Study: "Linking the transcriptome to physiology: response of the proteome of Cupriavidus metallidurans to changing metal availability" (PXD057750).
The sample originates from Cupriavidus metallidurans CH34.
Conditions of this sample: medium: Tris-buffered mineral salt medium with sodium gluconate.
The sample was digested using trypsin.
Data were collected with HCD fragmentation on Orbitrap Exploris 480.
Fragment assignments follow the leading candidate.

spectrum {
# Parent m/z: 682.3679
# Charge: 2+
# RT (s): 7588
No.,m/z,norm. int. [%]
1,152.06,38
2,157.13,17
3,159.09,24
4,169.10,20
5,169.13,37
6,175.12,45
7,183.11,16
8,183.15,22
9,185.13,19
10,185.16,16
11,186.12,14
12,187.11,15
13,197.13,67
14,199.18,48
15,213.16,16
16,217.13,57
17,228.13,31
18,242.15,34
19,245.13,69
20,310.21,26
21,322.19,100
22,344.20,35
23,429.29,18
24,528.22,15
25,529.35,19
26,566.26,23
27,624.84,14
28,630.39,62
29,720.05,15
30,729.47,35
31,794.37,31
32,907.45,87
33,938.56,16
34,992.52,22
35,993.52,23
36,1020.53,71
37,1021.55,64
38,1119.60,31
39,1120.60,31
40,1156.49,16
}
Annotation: 175.12 (y_1+ +R) | 322.19 (y_2+ +F) | 566.26 (y_4+ +ED) | 794.37 (y_6+ +ID) | 907.45 (y_7+ +I) | 1020.53 (y_8+ +I) | 1119.60 (y_9+ +V) | 245.13 (b_2+ +FP) | 344.20 (b_3+ +V) | 217.13 (a_2+) | 169.13 (internal PV-CO) | 185.16 (internal VI-CO) | 197.13 (internal PV) | 213.16 (internal VI) | 310.21 (internal PVI) | 1120.60 (y_9+ isotope)
Candidates, best first:
* FPVIIIDEDFR (firm, 99%)
Mods: none; Monoisotopic mass: 1362.7184 Da; Precursor mass error: +2.1 ppm; Bond coverage: 7 of 10; Source protein: Arginine/lysine/ornithine decarboxylase (ldcC, Q1LJP9); Protein's organism: Cupriavidus metallidurans; Neutral mass: 1362.721 Da; Order not shown by the fragments: F1-P2, I6-D7, E8-D9